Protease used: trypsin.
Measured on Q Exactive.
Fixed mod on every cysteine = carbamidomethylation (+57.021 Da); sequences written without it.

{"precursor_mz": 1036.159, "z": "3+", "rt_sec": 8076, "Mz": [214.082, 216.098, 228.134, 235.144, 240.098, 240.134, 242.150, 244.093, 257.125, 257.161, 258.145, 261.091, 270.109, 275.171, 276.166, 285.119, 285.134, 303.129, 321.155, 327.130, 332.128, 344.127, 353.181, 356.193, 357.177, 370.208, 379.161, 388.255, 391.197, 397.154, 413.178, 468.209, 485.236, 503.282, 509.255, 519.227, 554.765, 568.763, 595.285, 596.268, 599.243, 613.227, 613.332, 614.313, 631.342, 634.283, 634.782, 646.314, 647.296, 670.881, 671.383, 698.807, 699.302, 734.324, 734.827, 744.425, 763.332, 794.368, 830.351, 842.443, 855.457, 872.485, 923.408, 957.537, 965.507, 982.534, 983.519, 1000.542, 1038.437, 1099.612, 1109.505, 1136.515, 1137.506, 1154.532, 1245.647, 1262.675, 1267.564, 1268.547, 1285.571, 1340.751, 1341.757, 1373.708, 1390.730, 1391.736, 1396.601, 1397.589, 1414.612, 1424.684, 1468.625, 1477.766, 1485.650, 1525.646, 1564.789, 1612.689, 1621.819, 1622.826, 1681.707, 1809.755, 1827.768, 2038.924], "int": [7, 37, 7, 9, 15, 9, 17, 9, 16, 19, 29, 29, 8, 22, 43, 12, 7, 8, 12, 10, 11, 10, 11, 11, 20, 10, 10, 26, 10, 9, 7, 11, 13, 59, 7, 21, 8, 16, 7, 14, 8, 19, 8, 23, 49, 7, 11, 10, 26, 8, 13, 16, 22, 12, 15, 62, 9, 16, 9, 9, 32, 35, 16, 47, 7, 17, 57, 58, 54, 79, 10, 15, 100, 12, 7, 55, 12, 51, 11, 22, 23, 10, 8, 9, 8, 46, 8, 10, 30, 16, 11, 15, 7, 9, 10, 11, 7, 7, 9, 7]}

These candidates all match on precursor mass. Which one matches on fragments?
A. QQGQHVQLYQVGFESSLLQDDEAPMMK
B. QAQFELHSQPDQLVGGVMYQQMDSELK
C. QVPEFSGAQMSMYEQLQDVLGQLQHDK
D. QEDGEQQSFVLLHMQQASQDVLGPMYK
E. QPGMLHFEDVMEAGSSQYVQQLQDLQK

Candidate E. b and y ions that find a matching peak: 1 for A, 2 for B, 1 for C, 1 for D and 17 for E.

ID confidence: 0.99
Labelled peaks:
y2	275.171
y3	388.255
y4	503.282
y5	631.342
y6	744.425
y7	872.485
y8	1000.542
y9	1099.612
y10	1262.675
y11	1390.730
y12	1477.766
y13	1564.789
y14	1621.819
b10	1154.532
b11	1285.571
b12	1414.612
b13	1485.650
y2-H2O	257.161
y2-NH3	258.145
y5-H2O	613.332
y5-NH3	614.313
y7-NH3	855.457
y8-H2O	982.534
y8-NH3	983.519
y10-NH3	1245.647
y11-NH3	1373.708
b4-NH3	397.154
b5-H2O	509.255
b6-H2O	646.314
b6-NH3	647.296
b7-NH3	794.368
b8-NH3	923.408
b9-NH3	1038.437
b9-H2O(2+)	519.227
b10-H2O	1136.515
b10-NH3	1137.506
b10-H2O(2+)	568.763
b11-H2O	1267.564
b11-NH3	1268.547
b11-H2O(2+)	634.283
b11-NH3(2+)	634.782
b12-H2O	1396.601
b12-NH3	1397.589
b12-H2O(2+)	698.807
b12-NH3(2+)	699.302
b13-NH3	1468.625
b13-H2O(2+)	734.324
b14-NH3	1525.646
b14-NH3(2+)	763.332
b15-NH3	1612.689
b17-NH3	1827.768
SQ internal	216.098
VQ internal	228.134
QL internal	242.150
QD internal	244.093
QQ internal	257.125
ME internal	261.091
SSQ-H2O internal	285.119
HF internal	285.134
SSQ internal	303.129
MEA internal	332.128
VQQ internal	356.193
LQD internal	357.177
QQL internal	370.208
SQY internal	379.161
QYV internal	391.197
QLQD internal	485.236
b13-H2O(2+) 13C	734.827
y11 13C	1391.736
y14 13C	1622.826